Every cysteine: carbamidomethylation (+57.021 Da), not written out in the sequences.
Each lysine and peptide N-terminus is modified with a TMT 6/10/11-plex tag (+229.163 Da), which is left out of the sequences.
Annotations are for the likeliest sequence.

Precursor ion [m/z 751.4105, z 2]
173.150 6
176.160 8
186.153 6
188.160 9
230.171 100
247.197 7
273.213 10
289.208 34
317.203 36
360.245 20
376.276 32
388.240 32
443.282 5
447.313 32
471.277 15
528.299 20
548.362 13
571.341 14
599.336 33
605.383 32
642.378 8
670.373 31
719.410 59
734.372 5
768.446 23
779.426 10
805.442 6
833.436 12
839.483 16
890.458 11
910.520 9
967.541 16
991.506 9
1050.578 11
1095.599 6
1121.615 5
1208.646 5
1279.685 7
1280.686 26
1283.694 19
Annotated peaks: 230.171 cleaved tag, 719.410 prec-CH4SO++, 317.203 b1, 289.208 a1, 599.336 b5-CH4SO, 376.276 y1, 605.383 y4, 447.313 y2, 388.240 b2, 670.373 b6-CH4SO, 768.446 y5, 360.245 a2, 528.299 b4-CH4SO, 839.483 y6, 967.541 y8, 471.277 b3-CH4SO, 548.362 y3, 833.436 b7-CH4SO, 890.458 b8-CH4SO, 1050.578 y9-CH4SO, 991.506 b9-CH4SO, 910.520 y7, 1121.615 y10-CH4SO, 734.372 b6
Proposed sequence: SAM[Oxidation]GAAYGTAK
Confidence: confident
Modifications: oxidation on M3 | Cleavages seen: 10 of 10 | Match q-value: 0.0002 | Measured neutral mass: 1500.806 Da | Termini: one end was not made by the enzyme | Stretches of unproven order: none

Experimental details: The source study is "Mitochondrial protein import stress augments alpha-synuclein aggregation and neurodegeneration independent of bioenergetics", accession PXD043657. Sample from Mus musculus. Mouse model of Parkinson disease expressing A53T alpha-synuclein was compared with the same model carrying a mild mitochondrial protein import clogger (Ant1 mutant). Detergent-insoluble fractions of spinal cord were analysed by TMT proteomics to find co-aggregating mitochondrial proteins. The sample: material: spinal cord, Triton X-100 insoluble fraction; extract: 0.5% Triton X-100 insoluble fraction. Proteolytic enzyme: trypsin. The data come from Orbitrap Fusion Lumos.